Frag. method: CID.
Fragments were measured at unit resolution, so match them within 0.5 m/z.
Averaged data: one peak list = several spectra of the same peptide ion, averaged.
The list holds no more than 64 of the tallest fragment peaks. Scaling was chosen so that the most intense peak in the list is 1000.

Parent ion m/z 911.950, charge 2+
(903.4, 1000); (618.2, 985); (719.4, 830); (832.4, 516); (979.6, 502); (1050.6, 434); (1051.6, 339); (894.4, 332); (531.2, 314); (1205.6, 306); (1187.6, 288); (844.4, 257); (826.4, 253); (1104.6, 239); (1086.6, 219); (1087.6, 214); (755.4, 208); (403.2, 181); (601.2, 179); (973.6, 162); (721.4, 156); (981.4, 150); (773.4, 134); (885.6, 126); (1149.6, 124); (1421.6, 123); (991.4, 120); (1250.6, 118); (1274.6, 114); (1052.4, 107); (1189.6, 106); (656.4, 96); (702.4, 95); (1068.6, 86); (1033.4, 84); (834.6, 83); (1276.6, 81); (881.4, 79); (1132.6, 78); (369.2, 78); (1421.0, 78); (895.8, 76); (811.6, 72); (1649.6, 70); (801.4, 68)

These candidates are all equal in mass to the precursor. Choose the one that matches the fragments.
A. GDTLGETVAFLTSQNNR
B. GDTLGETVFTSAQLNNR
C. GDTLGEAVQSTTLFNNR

A fits best.

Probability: 0.99
Annotation:
369.2,b4-H2O+
403.2,y3+
531.2,y4+
601.2,y5-NH3+
618.2,y5+
656.4,b7-H2O+
702.4,y6-NH3+
719.4,y6+
755.4,b8-H2O+
773.4,b8+
826.4,b9-H2O+
832.4,y7+
844.4,b9+
903.4,precursor-H2O++
973.6,b10-H2O+
979.6,y8+
991.4,b10+
1050.6,y9+
1051.6,y9+ isotope
1086.6,b11-H2O+
1104.6,b11+
1132.6,y10-NH3+
1149.6,y10+
1187.6,b12-H2O+
1205.6,b12+
1250.6,y11+
1274.6,b13-H2O+